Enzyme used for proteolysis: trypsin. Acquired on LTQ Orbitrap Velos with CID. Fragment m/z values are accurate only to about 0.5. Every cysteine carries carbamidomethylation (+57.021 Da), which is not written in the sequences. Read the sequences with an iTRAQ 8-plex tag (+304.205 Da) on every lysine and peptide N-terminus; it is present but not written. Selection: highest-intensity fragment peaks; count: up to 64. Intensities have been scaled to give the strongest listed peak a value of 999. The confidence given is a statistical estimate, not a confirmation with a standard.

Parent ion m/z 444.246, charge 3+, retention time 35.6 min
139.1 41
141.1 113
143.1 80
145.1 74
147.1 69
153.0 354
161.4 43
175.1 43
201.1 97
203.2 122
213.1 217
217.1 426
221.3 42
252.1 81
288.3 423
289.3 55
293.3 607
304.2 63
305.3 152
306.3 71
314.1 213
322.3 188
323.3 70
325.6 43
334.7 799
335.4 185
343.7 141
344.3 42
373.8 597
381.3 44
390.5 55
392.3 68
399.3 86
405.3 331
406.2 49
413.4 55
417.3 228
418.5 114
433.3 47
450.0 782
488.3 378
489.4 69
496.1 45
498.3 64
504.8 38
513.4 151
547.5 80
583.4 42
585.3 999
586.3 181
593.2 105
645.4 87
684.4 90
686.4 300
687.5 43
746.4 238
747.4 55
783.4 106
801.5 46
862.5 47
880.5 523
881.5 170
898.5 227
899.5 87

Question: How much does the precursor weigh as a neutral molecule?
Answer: Neutral mass: 1329.716 Da; formula: (m/z − 1.00728) × 3.

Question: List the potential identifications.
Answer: QPDTPAELR, probability 0.99

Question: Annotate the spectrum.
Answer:
| m/z | ion |
|---|---|
| 175.1 | y1 |
| 288.3 | y2 |
| 293.3 | y5^2 |
| 343.7 | y6^2 |
| 373.8 | b4^2 |
| 399.3 | y3-H2O |
| 405.3 | a1 |
| 417.3 | y3 |
| 433.3 | b1 |
| 450.0 | y8^2 |
| 488.3 | y4 |
| 489.4 | y4 isotope |
| 513.4 | b7-H2O^2 or b2-NH3 |
| 585.3 | y5 |
| 586.3 | y5 isotope |
| 645.4 | b3 |
| 686.4 | y6 |
| 687.5 | y6 isotope |
| 746.4 | b4 |
| 747.4 | b4 isotope |
| 783.4 | y7-H2O |
| 801.5 | y7 |
| 898.5 | y8 |
| 899.5 | y8 isotope |

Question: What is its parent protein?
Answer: Maleylacetoacetate isomerase (Gstz1, P57113, Rattus norvegicus), residues 207 to 215.

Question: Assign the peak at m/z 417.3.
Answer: The identity of the m/z 417.3 peak is y3: the last 3 residues (ELR), charge 1+.

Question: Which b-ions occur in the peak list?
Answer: b1, b3 and b4.

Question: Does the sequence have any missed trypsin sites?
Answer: No, none.